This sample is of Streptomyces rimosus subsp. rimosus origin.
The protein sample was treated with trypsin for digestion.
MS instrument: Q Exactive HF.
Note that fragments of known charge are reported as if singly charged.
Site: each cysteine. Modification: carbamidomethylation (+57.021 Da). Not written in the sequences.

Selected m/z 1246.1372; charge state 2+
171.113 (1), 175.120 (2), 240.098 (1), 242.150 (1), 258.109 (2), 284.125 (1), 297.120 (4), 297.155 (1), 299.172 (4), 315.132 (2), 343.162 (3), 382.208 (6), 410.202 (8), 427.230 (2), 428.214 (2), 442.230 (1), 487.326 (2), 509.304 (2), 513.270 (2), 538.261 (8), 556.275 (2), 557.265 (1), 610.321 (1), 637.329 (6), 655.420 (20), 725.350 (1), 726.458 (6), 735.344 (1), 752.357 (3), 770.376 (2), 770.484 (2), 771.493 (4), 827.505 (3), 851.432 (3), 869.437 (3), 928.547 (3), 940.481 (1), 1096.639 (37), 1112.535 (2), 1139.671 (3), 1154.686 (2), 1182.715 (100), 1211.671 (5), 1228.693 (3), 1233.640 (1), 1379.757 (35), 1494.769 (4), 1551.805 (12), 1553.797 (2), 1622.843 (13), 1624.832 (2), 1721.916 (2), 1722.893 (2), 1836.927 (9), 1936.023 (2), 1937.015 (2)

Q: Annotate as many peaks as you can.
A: int. GL 171.11, b2-H2O 240.10, int. LQ 242.15, b2 258.11, int. DPA 284.13, b3-H2O 297.12, int. APAG 297.16, int. QGL 299.17, b3 315.13, int. QVD 343.16, b4-H2O 410.20, int. QGLQ 427.23, b4 428.21, int. QVDV 442.23, y5 487.33, b5-H2O 538.26, b5 556.28, b6-H2O 637.33, y7 655.42, y8 726.46, b7-H2O 752.36, b7 770.38, y9 827.51, b8-H2O 851.43, b8 869.44, y10 928.55, b9 940.48, y12 1096.64, b11 1112.54, y13 1211.67, y15 1379.76, y16 1494.77, y17 1551.81, y18 1622.84, y19 1721.92, y20 1836.93, y21 1936.02, y21 M+1 1937.02

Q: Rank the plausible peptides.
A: EQGLQVDVAGDPADPATTAPAGALVK
Conf.: 0.99